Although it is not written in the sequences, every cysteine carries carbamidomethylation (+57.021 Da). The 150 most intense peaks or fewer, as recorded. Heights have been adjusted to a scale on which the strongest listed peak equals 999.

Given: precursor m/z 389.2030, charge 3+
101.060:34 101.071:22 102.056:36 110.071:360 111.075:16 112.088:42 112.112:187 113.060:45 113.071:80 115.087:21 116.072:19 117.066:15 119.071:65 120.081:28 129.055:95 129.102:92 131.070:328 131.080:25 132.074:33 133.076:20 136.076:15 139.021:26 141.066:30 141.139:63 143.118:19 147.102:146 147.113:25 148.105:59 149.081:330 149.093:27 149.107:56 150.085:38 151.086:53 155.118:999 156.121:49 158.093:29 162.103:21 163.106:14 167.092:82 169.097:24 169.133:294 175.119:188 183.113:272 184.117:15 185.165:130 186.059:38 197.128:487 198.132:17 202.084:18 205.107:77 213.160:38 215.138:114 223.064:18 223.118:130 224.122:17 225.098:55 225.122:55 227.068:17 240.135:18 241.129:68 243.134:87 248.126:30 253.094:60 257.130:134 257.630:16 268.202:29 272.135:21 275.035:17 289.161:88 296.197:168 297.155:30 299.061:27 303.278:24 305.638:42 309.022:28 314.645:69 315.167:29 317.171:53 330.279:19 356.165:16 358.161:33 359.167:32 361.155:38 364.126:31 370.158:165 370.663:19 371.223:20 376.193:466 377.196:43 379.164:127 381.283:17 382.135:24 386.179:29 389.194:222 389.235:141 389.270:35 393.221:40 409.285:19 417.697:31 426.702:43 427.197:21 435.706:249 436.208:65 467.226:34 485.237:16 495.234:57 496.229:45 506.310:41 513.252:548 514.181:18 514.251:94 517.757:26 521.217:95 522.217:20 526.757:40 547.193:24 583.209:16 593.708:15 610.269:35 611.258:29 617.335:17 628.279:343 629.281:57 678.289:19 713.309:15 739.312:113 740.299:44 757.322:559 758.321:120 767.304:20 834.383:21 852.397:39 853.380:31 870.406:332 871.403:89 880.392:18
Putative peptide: [Delta:H(2)C(2)]-LGVIEDHSNR (probable, 85%); or other (outside chance, 15%)
PTMs: an acetaldehyde adduct on the N-terminus
Mass error: -1.3 ppm
Explained intensity: 57%
Measured neutral mass: 1164.587 Da
Stretches of unproven order: L1-G2
Ion assignments: E immonium (102.056); H immonium (110.071); H immonium 13C (111.075); R-NH3 immonium (112.088); a1 (112.112); y1-NH3 (158.093); a2 (169.133); y1 (175.119); VI-CO internal (185.165); b2 (197.128); b2 13C (198.132); SN internal (202.084); VI internal (213.160); IE-CO internal (215.138); HS internal (225.098); IE-H2O internal (225.122); IE internal (243.134); y4-H2O²⁺ (248.126); DH internal (253.094); y4²⁺ (257.130); y4²⁺ 13C (257.630); a3 (268.202); y2-NH3 (272.135); y2 (289.161); b3 (296.197); y5-H2O²⁺ (305.638); y5²⁺ (314.645); IED internal (358.161); EDH-H2O internal (364.126); y6-H2O²⁺ (370.158); y6-H2O²⁺ 13C (370.663); y3 (376.193); y3 13C (377.196); y6²⁺ (379.164); a4 (381.283); EDH internal (382.135); b4 (409.285); y7-H2O²⁺ (426.702); y7-NH3²⁺ (427.197); y7²⁺ (435.706); y7²⁺ 13C (436.208); y8²⁺ (485.237); y4-NH3 (496.229); y4 (513.252); y4 13C (514.251); y5-H2O (610.269); y5-NH3 (611.258); y5 (628.279); y5 13C (629.281); y6-H2O (739.312); y6-NH3 (740.299); y6 (757.322); y6 13C (758.321); y7-H2O (852.397); y7-NH3 (853.380); y7 (870.406); y7 13C (871.403)

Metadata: Origin (species): Homo sapiens. Conditions of this sample: material: cultured cells incubated with human plasma; treatment: human plasma and biotin (TurboID proximity labeling); extract: streptavidin pull-down of biotinylated proteins. Digestion enzyme: trypsin. Instrument: Q Exactive, HCD.